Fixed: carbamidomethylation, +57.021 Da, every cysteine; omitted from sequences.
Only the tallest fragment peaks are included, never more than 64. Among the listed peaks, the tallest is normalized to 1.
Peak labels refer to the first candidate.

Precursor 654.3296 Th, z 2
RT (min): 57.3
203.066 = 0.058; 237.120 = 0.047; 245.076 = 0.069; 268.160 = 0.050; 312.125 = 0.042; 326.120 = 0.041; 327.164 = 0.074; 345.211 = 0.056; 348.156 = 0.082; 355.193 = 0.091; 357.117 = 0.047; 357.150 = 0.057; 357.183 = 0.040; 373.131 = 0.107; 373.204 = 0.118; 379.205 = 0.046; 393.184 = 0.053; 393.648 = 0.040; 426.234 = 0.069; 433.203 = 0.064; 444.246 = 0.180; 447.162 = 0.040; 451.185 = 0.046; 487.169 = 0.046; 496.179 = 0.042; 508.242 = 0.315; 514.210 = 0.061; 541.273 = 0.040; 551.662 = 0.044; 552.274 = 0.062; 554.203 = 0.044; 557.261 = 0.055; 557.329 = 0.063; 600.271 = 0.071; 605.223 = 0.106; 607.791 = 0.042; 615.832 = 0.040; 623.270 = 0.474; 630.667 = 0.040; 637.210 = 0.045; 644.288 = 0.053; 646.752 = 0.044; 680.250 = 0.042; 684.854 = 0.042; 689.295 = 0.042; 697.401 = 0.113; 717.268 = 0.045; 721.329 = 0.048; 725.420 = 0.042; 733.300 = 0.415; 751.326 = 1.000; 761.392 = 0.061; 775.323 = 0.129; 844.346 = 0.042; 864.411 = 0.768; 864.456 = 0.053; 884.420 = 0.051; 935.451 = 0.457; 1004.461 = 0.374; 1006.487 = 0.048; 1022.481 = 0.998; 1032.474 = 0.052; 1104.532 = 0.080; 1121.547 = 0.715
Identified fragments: 379.21 y3 +MTK, 508.24 y4 +E, 623.27 y5 +D, 751.33 y6 +Q, 864.41 y7 +I, 935.45 y8 +A, 1022.48 y9 +S, 1121.55 y10 +V, 373.20 b4, 444.25 b5 +A, 557.33 b6 +I, 1004.46 y9-H2O, 1104.53 y10-NH3, 552.27 y10-H2O²⁺, 355.19 b4-H2O, 426.23 b5-H2O, 345.21 a4, 245.08 DE internal
Putative IDs:
* SVVSAIQDEMTK (0.99)
Modifications: none
Molecular formula: C54H94N14O21S
Mass error: +0.6 ppm
Explained intensity: 67%
Bond coverage: 8 of 11
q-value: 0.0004
Measured neutral mass: 1306.645 Da
Order taken from the database: S1-V2, M10-K12

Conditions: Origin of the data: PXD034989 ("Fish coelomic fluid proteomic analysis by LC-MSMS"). Protease: trypsin. Run on timsTOF Pro.